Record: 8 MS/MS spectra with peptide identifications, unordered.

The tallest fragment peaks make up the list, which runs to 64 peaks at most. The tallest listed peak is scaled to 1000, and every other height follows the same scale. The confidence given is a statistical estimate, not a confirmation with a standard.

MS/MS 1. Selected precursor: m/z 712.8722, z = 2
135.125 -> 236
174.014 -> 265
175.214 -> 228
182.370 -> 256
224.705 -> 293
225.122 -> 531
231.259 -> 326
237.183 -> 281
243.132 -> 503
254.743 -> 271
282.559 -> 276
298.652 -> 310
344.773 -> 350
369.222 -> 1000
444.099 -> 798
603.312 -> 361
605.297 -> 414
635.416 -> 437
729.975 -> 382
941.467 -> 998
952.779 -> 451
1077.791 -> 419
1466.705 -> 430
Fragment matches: 225.122 b2-H2O | 243.132 b2 | 369.222 y3 | 941.467 y9
Peptide call: ELLQDEASVAPPR
Chance of being right: 90%
Error: -0.6 ppm
Explained intensity: 31%
Bond coverage: 3 of 12
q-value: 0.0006
Order not fixed by the main ion series: E1-L2, L3-Q4, D5-A10, P11-R13

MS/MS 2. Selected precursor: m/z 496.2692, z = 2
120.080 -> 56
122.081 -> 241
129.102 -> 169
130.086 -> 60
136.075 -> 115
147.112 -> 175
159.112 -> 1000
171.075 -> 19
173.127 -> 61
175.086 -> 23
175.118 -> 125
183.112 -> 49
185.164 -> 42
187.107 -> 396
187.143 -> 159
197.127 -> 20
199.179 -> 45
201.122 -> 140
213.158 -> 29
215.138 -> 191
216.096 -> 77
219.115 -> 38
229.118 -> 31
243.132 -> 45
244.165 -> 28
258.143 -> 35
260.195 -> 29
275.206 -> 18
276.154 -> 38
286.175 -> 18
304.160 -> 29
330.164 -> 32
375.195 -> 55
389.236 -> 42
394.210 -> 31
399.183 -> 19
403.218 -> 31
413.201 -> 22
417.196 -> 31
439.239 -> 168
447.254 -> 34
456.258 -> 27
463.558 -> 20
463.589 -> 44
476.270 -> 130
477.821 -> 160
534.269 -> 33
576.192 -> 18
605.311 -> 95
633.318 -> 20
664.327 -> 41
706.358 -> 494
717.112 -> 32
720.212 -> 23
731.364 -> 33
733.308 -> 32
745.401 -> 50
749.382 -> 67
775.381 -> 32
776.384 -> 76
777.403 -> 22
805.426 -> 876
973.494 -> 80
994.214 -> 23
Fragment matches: 129.102 y1-H2O | 130.086 y1-NH3 | 147.112 y1 | 159.112 a2 | 173.127 internal-VT-CO | 183.112 internal-VT-H2O | 187.107 b2 | 201.122 internal-VT | 215.138 internal-LE-CO | 243.132 internal-LE | 258.143 y2-H2O | 276.154 y2 | 286.175 b3 | 330.164 internal-VTE | 389.236 y3 | 394.210 y7-H2O^2 | 403.218 y7^2 | 417.196 internal-VTES | 476.270 y4 | 605.311 y5 | 706.358 y6 | 805.426 y7
Peptide call: SVVTESLEK
Chance of being right: 99%
Error: +0.5 ppm
Explained intensity: 65%
Bond coverage: 7 of 8
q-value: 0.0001
Order not fixed by the main ion series: S1-V2

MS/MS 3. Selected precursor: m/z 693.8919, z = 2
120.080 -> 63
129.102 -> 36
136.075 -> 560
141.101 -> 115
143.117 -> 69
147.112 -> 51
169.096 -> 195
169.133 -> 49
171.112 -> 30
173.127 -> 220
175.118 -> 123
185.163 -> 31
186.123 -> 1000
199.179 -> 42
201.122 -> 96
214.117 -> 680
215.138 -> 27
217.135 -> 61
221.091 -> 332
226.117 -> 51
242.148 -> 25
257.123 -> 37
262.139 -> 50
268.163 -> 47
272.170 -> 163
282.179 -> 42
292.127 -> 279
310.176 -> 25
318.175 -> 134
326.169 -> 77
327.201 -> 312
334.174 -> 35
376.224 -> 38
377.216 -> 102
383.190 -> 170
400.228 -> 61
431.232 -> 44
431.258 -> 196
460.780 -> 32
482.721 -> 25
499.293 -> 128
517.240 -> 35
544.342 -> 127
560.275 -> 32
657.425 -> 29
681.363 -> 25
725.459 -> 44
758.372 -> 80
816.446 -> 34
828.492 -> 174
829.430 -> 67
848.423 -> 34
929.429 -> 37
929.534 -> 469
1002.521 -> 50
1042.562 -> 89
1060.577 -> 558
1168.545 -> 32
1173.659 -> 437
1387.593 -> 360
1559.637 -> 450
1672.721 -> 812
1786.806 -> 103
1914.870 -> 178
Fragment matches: 129.102 y1-H2O | 147.112 y1 | 186.123 a2 | 214.117 b2 | 310.176 b3-NH3 | 318.175 y3 | 327.201 b3 | 431.258 y4 | 544.342 y5 | 657.425 y6 | 828.492 y8 | 929.534 y9 | 1042.562 y10-H2O | 1060.577 y10 | 1173.659 y11
Peptide call: NVIMTGNLLLNGK
Chance of being right: 99%
Error: -0.6 ppm
Explained intensity: 43%
Bond coverage: 9 of 12
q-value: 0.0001
Order not fixed by the main ion series: N1-V2, G6-N7, N11-G12

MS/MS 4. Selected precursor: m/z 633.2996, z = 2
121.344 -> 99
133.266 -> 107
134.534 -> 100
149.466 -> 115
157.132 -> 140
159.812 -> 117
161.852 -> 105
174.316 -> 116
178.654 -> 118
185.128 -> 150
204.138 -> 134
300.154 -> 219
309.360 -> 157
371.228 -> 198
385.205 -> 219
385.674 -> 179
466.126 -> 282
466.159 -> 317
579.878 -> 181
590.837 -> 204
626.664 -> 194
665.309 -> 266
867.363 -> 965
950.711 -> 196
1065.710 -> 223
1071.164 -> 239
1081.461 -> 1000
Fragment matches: 157.132 a2 | 185.128 b2 | 300.154 b3 | 665.309 y6 | 867.363 y8 | 1081.461 y10
Peptide call: IADVSDSDTSQK
Chance of being right: 90%
Error: +5.0 ppm
Explained intensity: 43%
Bond coverage: 4 of 11
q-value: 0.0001
Order not fixed by the main ion series: I1-A2, S5-D6, S7-K12

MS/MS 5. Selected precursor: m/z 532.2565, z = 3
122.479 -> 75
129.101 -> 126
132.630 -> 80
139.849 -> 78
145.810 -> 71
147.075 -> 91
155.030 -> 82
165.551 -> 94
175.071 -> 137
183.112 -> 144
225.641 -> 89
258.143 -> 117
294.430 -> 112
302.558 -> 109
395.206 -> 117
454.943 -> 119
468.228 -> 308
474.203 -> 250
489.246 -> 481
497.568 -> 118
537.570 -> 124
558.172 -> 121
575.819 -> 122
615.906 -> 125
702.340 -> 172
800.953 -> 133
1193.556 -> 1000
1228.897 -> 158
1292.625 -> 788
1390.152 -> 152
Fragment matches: 129.101 y1-H2O | 147.075 a2 | 175.071 b2 | 258.143 y2-H2O | 395.206 y7^2 | 489.246 y9^2 | 1193.556 y11 | 1292.625 y12
Peptide call: SSQVTDTSANKAEEK
Chance of being right: 90%
Error: -0.3 ppm
Explained intensity: 50%
Bond coverage: 5 of 14
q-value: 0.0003
Order not fixed by the main ion series: T5-D6, T7-S8, A9-K15

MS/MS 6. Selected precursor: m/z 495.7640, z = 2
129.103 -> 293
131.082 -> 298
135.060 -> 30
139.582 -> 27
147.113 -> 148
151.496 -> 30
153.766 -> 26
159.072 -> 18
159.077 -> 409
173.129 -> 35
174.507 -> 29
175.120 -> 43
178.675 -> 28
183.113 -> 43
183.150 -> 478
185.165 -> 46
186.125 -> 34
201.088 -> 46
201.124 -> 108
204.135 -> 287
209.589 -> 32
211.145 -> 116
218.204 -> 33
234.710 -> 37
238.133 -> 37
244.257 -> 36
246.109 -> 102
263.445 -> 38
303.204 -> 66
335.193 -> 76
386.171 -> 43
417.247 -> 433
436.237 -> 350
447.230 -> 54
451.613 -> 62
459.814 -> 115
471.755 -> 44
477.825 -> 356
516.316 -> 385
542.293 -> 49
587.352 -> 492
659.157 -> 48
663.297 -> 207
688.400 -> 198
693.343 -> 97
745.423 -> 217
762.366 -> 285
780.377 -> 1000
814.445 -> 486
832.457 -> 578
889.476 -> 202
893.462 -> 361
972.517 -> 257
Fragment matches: 129.103 y1-H2O | 131.082 a2 | 147.113 y1 | 159.077 b2 | 186.125 y2-H2O | 204.135 y2 | 246.109 b3 | 303.204 y3 | 386.171 b5-H2O | 417.247 y4 | 436.237 y10-H2O^2 | 516.316 y5 | 587.352 y6 | 688.400 y7 | 745.423 y8 | 814.445 y9-H2O | 832.457 y9 | 889.476 y10
Peptide call: TGSGTAVNVGK
Chance of being right: 99%
Error: -0.7 ppm
Explained intensity: 54%
Bond coverage: 10 of 10
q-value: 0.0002
Order not fixed by the main ion series: none

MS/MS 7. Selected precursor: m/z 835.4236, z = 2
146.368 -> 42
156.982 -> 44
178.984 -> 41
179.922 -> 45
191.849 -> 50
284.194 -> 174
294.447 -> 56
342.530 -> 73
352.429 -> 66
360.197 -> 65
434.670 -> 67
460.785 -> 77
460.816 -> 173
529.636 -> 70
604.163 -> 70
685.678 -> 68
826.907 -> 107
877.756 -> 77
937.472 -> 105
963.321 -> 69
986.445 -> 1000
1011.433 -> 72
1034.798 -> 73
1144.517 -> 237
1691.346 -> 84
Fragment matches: 284.194 b3 | 360.197 y3 | 826.907 precursor-NH3^2 | 986.445 y9 | 1144.517 y11
Peptide call: ILGLEGTPEGVEDQGR
Chance of being right: 90%
Error: +0.5 ppm
Explained intensity: 53%
Bond coverage: 4 of 15
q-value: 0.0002
Order not fixed by the main ion series: I1-G3, L4-E5, G6-T7, P8-D13, Q14-R16

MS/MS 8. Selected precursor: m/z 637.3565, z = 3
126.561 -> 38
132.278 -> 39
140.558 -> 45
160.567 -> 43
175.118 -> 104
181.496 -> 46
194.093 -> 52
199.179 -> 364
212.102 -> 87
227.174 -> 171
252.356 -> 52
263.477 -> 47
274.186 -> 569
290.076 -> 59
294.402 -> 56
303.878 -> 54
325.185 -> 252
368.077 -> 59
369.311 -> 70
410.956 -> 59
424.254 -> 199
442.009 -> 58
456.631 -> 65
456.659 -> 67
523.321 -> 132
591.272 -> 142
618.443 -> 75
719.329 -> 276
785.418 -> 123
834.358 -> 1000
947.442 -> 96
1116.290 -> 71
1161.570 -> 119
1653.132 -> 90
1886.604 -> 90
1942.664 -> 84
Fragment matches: 175.118 y1 | 199.179 a2 | 212.102 internal-PN | 227.174 b2 | 274.186 y2 | 325.185 internal-LPN | 424.254 internal-PNIV | 523.321 internal-PNIVV | 591.272 y5 | 719.329 y6 | 785.418 y14-NH3^2 | 834.358 y7 | 947.442 y8 | 1161.570 y10
Peptide call: ILPNIVVLTIDQDSDVR
Chance of being right: 99%
Error: -2.3 ppm
Explained intensity: 73%
Bond coverage: 8 of 16
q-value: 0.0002
Order not fixed by the main ion series: P3-V7, L8-T9, D13-D15

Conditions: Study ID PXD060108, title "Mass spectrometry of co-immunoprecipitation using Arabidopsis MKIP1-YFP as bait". In terms of species, the sample is from Arabidopsis thaliana. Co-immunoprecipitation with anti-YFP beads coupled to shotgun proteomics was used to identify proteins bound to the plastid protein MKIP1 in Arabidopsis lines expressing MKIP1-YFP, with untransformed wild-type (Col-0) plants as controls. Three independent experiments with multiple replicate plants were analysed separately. Proteolysis: trypsin. MS instrument: Q Exactive. Charge deconvolution was applied to those fragments whose charge was readable.